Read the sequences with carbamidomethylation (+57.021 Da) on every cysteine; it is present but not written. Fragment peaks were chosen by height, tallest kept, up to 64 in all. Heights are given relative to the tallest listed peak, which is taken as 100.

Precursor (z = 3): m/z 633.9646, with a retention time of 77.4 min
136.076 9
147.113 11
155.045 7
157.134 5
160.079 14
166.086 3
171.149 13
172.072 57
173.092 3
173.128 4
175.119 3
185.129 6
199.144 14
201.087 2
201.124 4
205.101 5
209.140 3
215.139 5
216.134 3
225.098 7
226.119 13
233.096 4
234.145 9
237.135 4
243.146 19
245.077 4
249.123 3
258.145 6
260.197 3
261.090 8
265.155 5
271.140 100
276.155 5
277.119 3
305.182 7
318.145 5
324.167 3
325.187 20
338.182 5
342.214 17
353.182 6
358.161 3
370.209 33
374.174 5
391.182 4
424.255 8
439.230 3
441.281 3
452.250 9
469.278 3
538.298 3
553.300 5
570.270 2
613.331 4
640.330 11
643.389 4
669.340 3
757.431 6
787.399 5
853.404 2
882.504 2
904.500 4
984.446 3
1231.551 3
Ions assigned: 640.330 y6, 147.113 y1, 452.250 y4, 234.145 y2, 305.182 y3, 205.101 a2, 787.399 y7, 553.300 y5, 233.096 b2, 984.446 b9, 669.340 b6, 1231.551 y11, 216.134 y2-H2O, 570.270 b5
Peptide matches:
* MTLSHVEADEFSTFASK: 90%
Formula: C83H126N20O29S
Calculated mass: 1898.8720 Da
Error: -0.0 ppm
Precursor neutral mass: 1898.872 Da
Stretches of unproven order: M1-T2, L3-H5, E7-D9

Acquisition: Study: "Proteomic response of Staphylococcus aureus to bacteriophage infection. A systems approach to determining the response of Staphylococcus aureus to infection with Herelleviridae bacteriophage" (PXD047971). The sample derives from Staphylococcus aureus. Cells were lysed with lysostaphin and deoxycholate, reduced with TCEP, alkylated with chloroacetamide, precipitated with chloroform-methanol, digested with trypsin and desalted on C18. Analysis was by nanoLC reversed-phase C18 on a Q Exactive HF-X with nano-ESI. Experimental condition: strain: SA191REV (sequence type 239); material: cells; medium: LB. Protease used: trypsin.